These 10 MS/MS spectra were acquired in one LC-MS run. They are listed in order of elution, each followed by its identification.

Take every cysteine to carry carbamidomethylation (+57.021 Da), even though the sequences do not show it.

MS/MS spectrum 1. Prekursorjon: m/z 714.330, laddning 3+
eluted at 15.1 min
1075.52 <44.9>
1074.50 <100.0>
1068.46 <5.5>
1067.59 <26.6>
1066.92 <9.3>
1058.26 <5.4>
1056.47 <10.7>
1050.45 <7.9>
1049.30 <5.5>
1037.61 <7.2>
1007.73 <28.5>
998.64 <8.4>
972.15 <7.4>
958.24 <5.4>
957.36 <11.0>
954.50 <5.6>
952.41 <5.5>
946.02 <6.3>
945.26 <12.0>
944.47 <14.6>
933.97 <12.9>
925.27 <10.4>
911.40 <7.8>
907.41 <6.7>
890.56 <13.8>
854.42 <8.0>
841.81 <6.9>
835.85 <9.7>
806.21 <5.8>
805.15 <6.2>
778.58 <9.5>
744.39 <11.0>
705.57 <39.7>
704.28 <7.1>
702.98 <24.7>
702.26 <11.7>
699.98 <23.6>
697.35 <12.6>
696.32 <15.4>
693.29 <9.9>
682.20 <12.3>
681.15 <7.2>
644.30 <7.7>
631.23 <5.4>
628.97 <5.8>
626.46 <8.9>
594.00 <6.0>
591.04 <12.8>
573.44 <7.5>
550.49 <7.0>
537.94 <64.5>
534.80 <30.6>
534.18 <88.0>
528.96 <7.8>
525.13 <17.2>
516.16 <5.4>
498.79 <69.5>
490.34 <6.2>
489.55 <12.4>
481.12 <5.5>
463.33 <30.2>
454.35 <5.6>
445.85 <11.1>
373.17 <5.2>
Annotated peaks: y9^2 445.85, b9^2 463.33, y10^2 489.55, b10^2 498.79, b11^2 534.18, y11^2 537.94, y12^2 573.44, b13^2 626.46, y14^2 644.30, b6 696.32, b8 or b18^2 854.42, y9 890.56, b9-18 907.41, b9 925.27, b20^2 954.50, y20^2 957.36, b11 1067.59, b11 M+1 1068.46, y11 1074.50, y11 M+1 1075.52
Top hit: QVM[Oxidation]SSM[Oxidation]SAAAAPSPAACGTVSK
Probability correct: 90%

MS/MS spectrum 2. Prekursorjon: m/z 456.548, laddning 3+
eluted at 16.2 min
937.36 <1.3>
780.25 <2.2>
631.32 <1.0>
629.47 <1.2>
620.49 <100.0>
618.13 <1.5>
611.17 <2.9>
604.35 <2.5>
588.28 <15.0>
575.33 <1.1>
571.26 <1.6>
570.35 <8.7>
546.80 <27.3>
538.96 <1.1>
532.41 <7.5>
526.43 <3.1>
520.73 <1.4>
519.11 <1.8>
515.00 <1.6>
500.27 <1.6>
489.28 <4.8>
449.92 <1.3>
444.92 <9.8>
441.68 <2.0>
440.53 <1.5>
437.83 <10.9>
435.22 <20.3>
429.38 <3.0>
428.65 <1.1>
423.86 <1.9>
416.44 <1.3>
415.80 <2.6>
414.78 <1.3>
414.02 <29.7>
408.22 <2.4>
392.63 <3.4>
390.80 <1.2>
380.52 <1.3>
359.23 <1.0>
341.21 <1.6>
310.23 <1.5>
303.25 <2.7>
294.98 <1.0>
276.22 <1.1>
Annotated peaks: y2 303.25, y10^3 414.02, y7^2 415.80, y11^3 437.83, y9^2 546.80, y5-18 570.35, y5-18 M+1 571.26, y5 588.28, y10^2 620.49, b7 780.25
Top hit: GAM[Oxidation]DM[Oxidation]LEVADRK
Probability correct: 99%

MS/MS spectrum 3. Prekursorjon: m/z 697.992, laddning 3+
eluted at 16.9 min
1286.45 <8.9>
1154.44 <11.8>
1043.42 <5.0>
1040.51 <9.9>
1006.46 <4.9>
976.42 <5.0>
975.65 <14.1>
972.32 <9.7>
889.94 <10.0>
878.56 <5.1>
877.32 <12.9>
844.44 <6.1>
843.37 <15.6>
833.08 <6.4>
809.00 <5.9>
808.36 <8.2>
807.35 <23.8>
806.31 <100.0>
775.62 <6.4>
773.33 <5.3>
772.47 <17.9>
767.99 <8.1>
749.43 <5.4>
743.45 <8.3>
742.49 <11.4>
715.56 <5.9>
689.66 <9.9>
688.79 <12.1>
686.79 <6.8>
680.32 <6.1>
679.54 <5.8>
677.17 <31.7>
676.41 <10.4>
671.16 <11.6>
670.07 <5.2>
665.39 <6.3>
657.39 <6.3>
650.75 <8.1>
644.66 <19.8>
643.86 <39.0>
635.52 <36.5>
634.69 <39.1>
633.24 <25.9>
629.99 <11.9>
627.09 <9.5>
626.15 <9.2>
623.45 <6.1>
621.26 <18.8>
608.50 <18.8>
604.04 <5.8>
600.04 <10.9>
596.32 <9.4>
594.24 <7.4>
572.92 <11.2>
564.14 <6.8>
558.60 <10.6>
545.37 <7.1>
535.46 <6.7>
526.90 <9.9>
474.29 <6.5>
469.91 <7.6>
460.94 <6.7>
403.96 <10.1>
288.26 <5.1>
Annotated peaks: y7^2 403.96, b9^2 469.91, y12^3 474.29, b10^2 526.90, y5 596.32, b11^2 608.50, y11-18^2 633.24, b12-18^2 634.69, b12^2 643.86, y17^3 650.75, y13^2 767.99, y7 806.31, y7 M+1 807.35, y8 877.32, y17^2 975.65, y9 1040.51, y10 1154.44, b12 1286.45
Top hit: AATAKDNHENYAPLAAM[Oxidation]CK
Probability correct: 90%

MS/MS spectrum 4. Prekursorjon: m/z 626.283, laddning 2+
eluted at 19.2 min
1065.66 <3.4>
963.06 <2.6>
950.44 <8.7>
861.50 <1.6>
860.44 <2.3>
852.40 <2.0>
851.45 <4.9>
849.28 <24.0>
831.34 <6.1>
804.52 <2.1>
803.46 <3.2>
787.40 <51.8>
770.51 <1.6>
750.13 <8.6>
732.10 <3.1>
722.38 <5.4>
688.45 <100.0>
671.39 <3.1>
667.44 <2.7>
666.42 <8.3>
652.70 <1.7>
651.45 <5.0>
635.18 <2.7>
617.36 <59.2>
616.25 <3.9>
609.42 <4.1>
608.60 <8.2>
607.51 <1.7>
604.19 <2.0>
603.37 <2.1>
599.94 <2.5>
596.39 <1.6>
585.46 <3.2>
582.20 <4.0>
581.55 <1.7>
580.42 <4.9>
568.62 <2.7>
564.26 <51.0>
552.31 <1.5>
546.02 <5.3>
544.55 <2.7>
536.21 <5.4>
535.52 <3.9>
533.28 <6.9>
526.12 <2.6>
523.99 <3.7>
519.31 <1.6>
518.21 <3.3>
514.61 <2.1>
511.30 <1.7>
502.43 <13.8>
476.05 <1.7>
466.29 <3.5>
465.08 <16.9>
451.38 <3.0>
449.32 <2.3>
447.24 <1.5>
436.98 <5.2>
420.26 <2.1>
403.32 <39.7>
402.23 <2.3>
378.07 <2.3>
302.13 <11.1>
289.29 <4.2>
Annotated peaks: y2 289.29, b3 302.13, y3 403.32, b4 465.08, y4 502.43, y9^2 533.28, b5 564.26, b6 635.18, y6-17 671.39, y6 688.45, b7 750.13, y7 787.40, b8-18 831.34, b8 849.28, y8 950.44, y9 1065.66
Top hit: DADYVADVNNR
Probability correct: 99%

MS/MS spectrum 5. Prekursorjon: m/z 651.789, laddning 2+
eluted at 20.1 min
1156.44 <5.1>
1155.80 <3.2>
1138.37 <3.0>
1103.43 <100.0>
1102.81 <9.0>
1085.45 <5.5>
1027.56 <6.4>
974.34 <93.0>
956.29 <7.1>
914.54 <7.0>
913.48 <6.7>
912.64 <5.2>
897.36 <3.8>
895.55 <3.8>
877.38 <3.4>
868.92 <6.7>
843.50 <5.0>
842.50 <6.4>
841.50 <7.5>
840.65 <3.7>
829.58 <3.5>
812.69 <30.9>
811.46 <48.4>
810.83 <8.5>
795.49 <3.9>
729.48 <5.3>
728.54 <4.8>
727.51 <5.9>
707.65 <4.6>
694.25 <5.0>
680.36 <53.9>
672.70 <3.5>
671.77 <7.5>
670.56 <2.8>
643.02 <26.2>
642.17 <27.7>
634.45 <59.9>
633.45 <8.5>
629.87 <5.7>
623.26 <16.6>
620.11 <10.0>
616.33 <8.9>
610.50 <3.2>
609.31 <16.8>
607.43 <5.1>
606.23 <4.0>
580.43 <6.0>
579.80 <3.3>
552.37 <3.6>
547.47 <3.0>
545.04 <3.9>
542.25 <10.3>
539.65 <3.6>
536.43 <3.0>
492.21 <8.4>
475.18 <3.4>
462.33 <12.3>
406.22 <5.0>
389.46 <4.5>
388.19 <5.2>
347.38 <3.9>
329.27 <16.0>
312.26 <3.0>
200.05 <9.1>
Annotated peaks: b2 200.05, b3-17 312.26, b3 or y3-18 329.27, y3 347.38, y7^2 406.22, y4 462.33, b4-17 475.18, b4 492.21, y9^2 552.37, b5-17 606.23, y5 609.31, y5 M+1 610.50, y10^2 616.33, b5 623.26, y6 680.36, b6 694.25, y7 811.46, b7 841.50, y8 974.34, y9-18 1085.45, y9 1103.43, b10-18 1138.37, b10 1156.44
Top hit: AQEYMAM[Oxidation]DSLK
Probability correct: 99%

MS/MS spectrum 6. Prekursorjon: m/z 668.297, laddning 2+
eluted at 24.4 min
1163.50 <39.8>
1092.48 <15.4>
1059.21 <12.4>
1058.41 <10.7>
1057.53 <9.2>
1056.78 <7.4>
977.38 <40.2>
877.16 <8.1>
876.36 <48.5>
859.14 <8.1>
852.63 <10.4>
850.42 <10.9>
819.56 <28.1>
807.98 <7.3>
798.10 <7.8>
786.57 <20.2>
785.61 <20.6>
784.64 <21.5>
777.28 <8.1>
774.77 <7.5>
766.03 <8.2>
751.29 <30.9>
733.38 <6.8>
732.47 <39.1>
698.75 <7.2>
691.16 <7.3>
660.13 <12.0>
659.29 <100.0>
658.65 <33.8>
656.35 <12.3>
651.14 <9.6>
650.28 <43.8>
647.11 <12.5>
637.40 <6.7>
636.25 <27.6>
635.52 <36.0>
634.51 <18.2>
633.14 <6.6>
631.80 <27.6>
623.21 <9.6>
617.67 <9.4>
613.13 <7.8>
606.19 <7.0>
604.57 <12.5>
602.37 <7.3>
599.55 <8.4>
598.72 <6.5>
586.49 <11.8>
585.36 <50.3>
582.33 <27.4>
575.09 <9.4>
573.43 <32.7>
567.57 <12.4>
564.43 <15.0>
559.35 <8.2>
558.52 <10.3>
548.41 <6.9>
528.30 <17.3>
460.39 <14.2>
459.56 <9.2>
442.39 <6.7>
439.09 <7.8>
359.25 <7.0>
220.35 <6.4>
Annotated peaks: b4 359.25, y8^2 439.09, b5-18 442.39, b5 460.39, y4 528.30, y11^2 582.33, y5 585.36, y5 M+1 586.49, prec-18^2 659.29, y6 732.47, b8 751.29, y7 819.56, y8 876.36, y8 M+1 877.16, y9 977.38, y10 1092.48, y11 1163.50
Top hit: TAADTGSFGSM[Oxidation]FK
Probability correct: 99%

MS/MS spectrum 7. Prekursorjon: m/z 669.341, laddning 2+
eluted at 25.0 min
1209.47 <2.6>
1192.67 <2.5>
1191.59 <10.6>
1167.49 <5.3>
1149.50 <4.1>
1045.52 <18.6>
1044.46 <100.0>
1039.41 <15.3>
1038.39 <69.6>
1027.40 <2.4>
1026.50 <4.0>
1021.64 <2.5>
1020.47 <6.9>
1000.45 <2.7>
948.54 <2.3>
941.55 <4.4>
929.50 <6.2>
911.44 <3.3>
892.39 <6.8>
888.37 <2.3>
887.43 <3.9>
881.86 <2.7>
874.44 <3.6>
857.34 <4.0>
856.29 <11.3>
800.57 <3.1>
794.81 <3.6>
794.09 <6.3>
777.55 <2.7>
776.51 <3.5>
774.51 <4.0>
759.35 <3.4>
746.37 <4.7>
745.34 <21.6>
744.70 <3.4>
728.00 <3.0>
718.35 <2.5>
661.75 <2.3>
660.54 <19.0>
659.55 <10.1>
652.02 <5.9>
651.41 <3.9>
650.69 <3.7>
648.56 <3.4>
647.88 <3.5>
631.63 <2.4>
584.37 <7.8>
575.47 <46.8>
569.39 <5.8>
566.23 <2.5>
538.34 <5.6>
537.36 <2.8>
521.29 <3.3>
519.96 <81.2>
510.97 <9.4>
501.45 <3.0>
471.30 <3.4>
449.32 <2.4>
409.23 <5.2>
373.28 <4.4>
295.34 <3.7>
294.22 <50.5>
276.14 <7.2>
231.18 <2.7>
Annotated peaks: y2-18 276.14, y2 294.22, y3 409.23, y8-18^2 510.97, y8^2 519.96, y4-17 521.29, y4 538.34, y9-18^2 575.47, prec-18^2 660.54, y6-18 776.51, b7 800.57, b8-18 911.44, b8 929.50, y7 941.55, y8-18 1020.47, b9-18 1026.50, y8 1038.39, y8 M+1 1039.41, b9 1044.46, b9 M+1 1045.52, y9-18 1149.50, y9 1167.49, b10 1191.59, b10 M+1 1192.67
Top hit: GIEPFQKEDFK
Probability correct: 99%

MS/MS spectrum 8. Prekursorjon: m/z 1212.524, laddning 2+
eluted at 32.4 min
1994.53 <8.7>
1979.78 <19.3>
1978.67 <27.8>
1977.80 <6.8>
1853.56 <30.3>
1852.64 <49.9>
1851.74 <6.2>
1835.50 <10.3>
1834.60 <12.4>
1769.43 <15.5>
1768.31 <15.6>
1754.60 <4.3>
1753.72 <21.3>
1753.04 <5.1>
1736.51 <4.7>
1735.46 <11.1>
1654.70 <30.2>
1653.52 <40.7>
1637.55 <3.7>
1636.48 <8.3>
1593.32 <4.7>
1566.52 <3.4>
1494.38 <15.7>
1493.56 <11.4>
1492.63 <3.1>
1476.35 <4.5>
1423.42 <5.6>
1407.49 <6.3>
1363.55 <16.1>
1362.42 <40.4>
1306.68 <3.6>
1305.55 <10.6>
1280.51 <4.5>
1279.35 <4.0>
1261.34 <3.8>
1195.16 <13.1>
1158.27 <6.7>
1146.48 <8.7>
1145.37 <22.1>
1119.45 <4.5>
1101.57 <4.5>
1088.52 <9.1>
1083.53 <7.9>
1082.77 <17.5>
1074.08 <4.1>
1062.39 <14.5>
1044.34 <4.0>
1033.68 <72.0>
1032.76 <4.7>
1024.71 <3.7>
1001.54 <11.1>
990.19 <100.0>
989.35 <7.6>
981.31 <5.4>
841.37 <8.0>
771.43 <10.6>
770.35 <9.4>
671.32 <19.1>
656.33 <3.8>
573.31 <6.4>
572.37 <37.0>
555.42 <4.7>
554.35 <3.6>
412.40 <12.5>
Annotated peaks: y4 412.40, y5-18 554.35, y5 572.37, b6 656.33, y6 671.32, y7 770.35, b7 771.43, y8 841.37, y18^2 990.19, y9 1001.54, y19^2 1033.68, b9-18 1044.34, b9 1062.39, y20-18^2 1074.08, y20^2 1082.77, y10 1088.52, b10-18 1101.57, b10 1119.45, y11 1145.37, y11 M+1 1146.48, b11-18 1261.34, b11 1279.35, y12 1305.55, y12 M+1 1306.68, y13 1362.42, y13 M+1 1363.55, b13 1423.42, y14 1493.56, b14-17 1566.52, b15-18 or y15-17 1636.48, y15 1653.52, y15 M+1 1654.70, b16-18 1735.46, b16 1753.72, b16 M+1 1754.60, b17-18 1834.60, b17-18 M+1 1835.50, b17 1852.64, b17 M+1 1853.56, y18 1978.67, y18 M+1 1979.78, b18-18 1994.53
Top hit: MQVSPLDCMGCGSCAVVCPAPK
Probability correct: 99%

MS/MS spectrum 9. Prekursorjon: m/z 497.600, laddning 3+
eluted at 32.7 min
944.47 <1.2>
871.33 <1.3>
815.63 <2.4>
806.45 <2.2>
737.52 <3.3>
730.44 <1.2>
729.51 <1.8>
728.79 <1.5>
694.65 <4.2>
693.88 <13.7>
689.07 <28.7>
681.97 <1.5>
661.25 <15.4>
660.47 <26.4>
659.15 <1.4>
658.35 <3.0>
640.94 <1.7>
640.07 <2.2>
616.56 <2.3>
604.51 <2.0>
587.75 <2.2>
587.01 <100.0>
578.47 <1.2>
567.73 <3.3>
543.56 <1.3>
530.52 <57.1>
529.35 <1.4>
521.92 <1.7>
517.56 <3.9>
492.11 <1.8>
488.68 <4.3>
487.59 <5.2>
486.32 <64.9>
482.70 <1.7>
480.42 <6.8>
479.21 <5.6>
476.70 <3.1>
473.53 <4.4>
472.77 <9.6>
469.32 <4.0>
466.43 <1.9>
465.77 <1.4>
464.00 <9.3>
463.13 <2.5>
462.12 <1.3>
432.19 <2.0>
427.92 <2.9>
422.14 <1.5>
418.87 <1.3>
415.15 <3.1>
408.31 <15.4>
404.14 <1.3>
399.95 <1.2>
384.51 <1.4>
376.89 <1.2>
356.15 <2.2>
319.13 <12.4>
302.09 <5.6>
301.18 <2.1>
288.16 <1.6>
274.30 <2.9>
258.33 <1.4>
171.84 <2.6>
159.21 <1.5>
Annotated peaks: b3-18 301.18, b3-17 302.09, b3 319.13, y7^2 408.31, b4-17 415.15, y8-18^2 464.00, y8^2 472.77, y9^2 530.52, y10^2 587.01, y5 616.56, b6-18 658.35, b6-18 M+1 659.15, y11^2 660.47, y12^2 689.07, y7 815.63
Top hit: NGFLDEAKVQLEK
Probability correct: 99%

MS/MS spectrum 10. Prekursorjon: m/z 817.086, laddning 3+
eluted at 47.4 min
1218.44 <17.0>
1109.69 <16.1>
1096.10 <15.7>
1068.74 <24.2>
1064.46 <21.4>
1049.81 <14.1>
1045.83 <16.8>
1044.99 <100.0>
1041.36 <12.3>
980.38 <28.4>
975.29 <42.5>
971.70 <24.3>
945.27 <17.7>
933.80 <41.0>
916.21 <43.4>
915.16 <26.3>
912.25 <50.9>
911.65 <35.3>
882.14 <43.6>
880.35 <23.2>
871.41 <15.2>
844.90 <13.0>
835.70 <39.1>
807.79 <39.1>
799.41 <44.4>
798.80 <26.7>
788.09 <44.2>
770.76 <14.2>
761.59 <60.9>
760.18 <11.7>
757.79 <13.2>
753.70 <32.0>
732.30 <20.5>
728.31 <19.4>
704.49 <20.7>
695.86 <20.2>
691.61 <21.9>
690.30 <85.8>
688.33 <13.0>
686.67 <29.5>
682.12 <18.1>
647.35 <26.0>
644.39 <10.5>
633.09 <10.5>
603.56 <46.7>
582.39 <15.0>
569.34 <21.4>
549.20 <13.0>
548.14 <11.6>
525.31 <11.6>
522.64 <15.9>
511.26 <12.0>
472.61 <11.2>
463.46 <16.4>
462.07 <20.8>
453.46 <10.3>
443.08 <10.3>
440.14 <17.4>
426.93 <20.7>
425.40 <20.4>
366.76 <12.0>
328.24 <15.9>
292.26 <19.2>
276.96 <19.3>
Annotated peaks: b7 569.34, y5 603.56, y6 690.30, b15^2 732.30, y7 761.59, b17^2 844.90, b19-18^2 915.16, b20-18^2 971.70, b21^2 1044.99
Top hit: IKAGAGAFVCGEETALIASLEGER
Probability correct: 99%

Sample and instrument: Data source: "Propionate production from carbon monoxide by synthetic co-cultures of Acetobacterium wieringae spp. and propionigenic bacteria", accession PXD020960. The study's record names Acetobacterium wieringae and Anaerotignum neopropionicum DSM 3847. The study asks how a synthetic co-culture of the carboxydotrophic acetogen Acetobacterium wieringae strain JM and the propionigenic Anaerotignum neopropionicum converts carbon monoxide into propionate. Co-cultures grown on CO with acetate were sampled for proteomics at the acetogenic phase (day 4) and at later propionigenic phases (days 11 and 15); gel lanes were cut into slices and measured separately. Conditions of this sample: strain: Acetobacterium wieringae strain JM + Anaerotignum neopropionicum DSM 3847; material: cell pellet; treatment: carbon monoxide with 20 mM acetate; medium: basal medium with 1 mM formate, 0.1 g/L yeast extract, 20 mM acetate, CO/N2/CO2 (50:30:20) headspace; time: day 15; extract: SDS lysate, in-gel trypsin digest; fraction: gel slice 1. Digestion enzyme: trypsin. Fragmentation by CID; spectra measured on LTQ Orbitrap. Fragment m/z values are accurate only to about 0.5.